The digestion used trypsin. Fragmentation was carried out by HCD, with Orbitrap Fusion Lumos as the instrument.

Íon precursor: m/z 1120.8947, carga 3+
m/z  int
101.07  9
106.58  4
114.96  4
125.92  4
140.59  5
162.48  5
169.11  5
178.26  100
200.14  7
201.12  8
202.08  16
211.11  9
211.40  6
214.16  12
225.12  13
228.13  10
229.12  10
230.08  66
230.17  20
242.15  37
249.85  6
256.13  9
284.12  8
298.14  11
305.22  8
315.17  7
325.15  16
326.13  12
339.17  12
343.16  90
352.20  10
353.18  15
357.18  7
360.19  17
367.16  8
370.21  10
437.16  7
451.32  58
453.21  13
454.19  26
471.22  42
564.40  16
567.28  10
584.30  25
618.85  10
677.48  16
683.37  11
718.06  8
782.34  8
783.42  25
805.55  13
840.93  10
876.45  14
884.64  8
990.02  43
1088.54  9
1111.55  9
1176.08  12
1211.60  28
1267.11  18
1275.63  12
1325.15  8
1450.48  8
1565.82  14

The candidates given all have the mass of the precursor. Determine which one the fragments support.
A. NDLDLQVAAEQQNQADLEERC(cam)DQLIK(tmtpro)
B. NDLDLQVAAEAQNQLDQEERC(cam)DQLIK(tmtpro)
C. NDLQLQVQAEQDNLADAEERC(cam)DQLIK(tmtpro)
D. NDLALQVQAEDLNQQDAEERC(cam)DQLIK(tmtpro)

C.

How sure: 99%
Assignments: b3 (343.16), b2 (230.08), y1 (451.32), y14^2 (990.02), b4 (471.22), int(LQ) (242.15), y18^2 (1211.60), b4-NH3 (454.19), y10^2 (783.42), b5 (584.30), y19-NH3^2 (1267.11), b3-H2O (325.15), y3 (677.48), a2 (202.08), y2 (564.40), y12^2 (876.45), y10 (1565.82), b4-H2O (453.21), y4 (805.55), int(LQ-CO) (214.16), y19^2 (1275.63), b3-NH3 (326.13), y17^2 (1176.08), y8^2 (683.37), b5-NH3 (567.28), int(QV) (228.13), int(DL) (229.12), y11^2 (840.93), int(QLQ) (370.21), y7^2 (618.85), Q immonium (101.07), y16^2 (1111.55), tag ion (305.22), y20^2 (1325.15), int(DL-CO) (201.12), a3 (315.17), int(QV-CO) (200.14), int(DLQ) (357.18)